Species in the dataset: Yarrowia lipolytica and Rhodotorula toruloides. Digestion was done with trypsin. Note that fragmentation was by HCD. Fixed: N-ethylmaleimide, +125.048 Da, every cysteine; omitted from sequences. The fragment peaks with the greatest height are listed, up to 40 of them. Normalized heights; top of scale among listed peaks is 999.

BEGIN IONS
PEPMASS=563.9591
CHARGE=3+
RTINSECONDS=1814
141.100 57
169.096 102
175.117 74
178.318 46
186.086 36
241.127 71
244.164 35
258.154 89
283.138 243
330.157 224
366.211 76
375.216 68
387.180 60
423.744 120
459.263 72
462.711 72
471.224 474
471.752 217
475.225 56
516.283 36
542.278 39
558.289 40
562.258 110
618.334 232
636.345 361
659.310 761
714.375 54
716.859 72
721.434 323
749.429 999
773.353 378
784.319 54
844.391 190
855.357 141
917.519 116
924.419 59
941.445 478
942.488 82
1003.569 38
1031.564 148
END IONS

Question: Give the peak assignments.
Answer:
y1 +R	175.117
y4 +QGD	475.225
y5 +S	562.258
y6 +P	659.310
y6^2	330.157
y7 +N	773.353
y7^2	387.180
y8 +A	844.391
y9 +P	941.445
y9^2	471.224
y14^2	716.859
b2 +TR	258.154
b6	636.345
b7 +L	749.429
b7^2	375.216
b8^2 +P	423.744
b9 +A	917.519
b9^2	459.263
b10 +N	1031.564
b10^2	516.283
y9-NH3	924.419
y9-NH3^2	462.711
b2-NH3	241.127
b6-H2O	618.334
b7-H2O^2	366.211
a7	721.434
a10	1003.569
precursor-NH3^3	558.289
internal-PA-CO	141.100
internal-PA	169.096
internal-AN	186.086
internal-PAN	283.138

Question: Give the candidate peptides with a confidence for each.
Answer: TRPPPSLPANPSQGDR (confidence 99%)

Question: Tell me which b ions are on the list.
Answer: b2, b6, b7, b8, b9 and b10.